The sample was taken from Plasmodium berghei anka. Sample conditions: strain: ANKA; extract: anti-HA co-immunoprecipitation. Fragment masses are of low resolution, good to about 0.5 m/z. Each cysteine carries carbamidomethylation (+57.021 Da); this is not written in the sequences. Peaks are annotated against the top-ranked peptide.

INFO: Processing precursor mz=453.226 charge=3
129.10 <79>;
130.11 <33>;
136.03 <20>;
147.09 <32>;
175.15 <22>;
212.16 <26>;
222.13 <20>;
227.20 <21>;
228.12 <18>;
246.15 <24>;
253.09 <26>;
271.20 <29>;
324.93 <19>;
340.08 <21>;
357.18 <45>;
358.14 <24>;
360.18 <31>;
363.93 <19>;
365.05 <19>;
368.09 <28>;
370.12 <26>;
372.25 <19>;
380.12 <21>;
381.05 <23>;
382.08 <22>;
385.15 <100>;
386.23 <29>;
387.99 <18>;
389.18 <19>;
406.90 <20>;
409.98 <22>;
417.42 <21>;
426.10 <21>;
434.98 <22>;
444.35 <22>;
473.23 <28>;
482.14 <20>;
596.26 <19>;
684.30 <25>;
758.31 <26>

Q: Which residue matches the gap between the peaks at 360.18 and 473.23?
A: The residue mass of leucine or isoleucine (L/I) is 113.08, which matches the gap of 113.05.

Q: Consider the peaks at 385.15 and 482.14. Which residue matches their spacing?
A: A gap of 96.99 fits proline (P), residue mass 97.05.

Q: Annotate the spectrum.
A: [(385.15, "b_3+"), (129.10, "a_1+ or y_1-H2O+"), (357.18, "a_3+"), (147.09, "y_1+"), (360.18, "y_3+"), (271.20, "b_2+"), (386.23, "b_3+ iso1"), (473.23, "y_4+"), (368.09, "b_3-NH3+"), (253.09, "b_2-H2O+"), (246.15, "y_2+"), (136.03, "b_2++"), (482.14, "b_4+"), (596.26, "b_5+")]

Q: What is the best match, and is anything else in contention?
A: RNNPNCELNVK [0.99]

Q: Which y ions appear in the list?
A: y1, y2, y3 and y4.

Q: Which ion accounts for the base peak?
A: That peak, m/z 385.15, is b_3+: the first 3 residues (RNN), charge 1+.